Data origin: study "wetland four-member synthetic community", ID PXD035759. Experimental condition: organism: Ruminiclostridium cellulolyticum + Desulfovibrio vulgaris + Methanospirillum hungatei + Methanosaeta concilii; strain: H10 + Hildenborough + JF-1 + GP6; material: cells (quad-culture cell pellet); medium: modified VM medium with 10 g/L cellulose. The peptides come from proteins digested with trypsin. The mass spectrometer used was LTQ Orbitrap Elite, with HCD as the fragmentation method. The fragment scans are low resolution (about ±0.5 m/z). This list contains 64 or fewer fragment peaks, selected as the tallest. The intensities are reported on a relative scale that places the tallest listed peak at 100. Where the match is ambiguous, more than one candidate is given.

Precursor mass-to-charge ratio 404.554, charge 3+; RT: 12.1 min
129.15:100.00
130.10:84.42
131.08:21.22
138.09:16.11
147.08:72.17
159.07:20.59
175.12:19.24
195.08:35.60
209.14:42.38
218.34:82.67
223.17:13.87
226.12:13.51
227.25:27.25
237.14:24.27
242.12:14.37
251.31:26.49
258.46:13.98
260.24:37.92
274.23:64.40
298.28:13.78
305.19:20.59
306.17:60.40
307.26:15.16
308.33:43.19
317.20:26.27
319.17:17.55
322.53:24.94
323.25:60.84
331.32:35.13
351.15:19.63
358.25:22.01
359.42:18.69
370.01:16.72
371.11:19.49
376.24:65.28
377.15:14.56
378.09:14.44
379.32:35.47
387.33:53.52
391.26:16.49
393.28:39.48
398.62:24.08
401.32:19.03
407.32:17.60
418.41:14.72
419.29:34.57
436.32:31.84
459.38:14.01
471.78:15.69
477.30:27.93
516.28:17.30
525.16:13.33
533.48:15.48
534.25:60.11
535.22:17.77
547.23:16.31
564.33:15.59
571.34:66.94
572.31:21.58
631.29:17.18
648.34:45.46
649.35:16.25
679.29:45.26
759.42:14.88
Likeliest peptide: KGHLQNGTGTAK, probability 99%
Modifications: none | Elemental formula: C50H86N18O17 | Calculated mass: 1210.6418 Da | Protein: Peptidase domain protein (Ccel_2583, B8I6R9) | Position in protein: 81-92 | Neutral mass: 1210.640 Da | Stretches of unproven order: K1-H3, T10-A11
Ion assignments:
y1-H2O: 129.15
y1: 147.08
b3-H2O: 305.19
b3-NH3: 306.17
y3: 319.17
b3: 323.25
y4-H2O: 358.25
y4: 376.24
y4 isotope: 377.15
parent-H2O+++: 398.62
b4: 436.32
y5: 477.30
b11++ or y11-H2O++: 533.48
y6: 534.25
y6 isotope: 535.22
b5: 564.33
y7: 648.34
y7 isotope: 649.35
y8-NH3: 759.42